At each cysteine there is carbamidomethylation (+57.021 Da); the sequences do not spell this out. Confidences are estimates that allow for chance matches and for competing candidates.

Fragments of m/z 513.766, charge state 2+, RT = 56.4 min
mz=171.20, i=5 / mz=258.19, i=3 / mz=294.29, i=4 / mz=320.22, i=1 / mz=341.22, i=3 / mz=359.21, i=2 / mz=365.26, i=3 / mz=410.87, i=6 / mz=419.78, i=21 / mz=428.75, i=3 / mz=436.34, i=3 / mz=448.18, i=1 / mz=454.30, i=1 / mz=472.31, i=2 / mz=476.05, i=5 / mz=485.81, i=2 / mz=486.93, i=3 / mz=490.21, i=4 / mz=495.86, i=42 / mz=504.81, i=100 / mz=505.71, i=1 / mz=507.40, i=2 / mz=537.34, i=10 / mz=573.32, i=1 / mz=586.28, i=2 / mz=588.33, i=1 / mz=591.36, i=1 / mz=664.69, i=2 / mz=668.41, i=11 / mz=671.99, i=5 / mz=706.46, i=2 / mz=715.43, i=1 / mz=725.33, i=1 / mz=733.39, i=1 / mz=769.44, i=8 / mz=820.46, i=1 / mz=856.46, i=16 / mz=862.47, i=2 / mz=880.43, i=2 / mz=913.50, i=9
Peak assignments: 294.29 y2+; 365.26 y3+; 436.34 y4+; 537.34 y5+; 668.41 y6+; 769.44 y7+; 856.46 y8+; 428.75 y8++; 913.50 y9+; 171.20 b2+; 258.19 b3+; 490.21 b5+; 591.36 b6+; 733.39 b8+; 880.43 b9+; 419.78 y8-H2O++; 341.22 b4-H2O+; 472.31 b5-H2O+; 504.81 prec-H2O++
Leading candidate: LGSTMTAAFK
Assignment confidence: high, 99%
PTMs: none | Calculated mass: 1025.5216 Da | Backbone bonds with an ion: 9 of 9 | From protein: Succinate--CoA ligase [ADP-forming] subunit alpha, mitochondrial (AB1Y20_003995, A0AB34J7W1) | Protein positions: 290-299 | Organism: Prymnesium parvum | Precursor neutral mass: 1025.517 Da

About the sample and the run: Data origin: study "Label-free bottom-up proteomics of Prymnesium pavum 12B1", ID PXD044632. Sample origin: Prymnesium parvum. The sample: strain: 12B1; material: lyophilized cell pellet; extract: tryptic peptides (urea/SDS lysate). The digesting enzyme was trypsin. Setup: Orbitrap Fusion, CID. Fragment masses are of low resolution, good to about 0.5 m/z.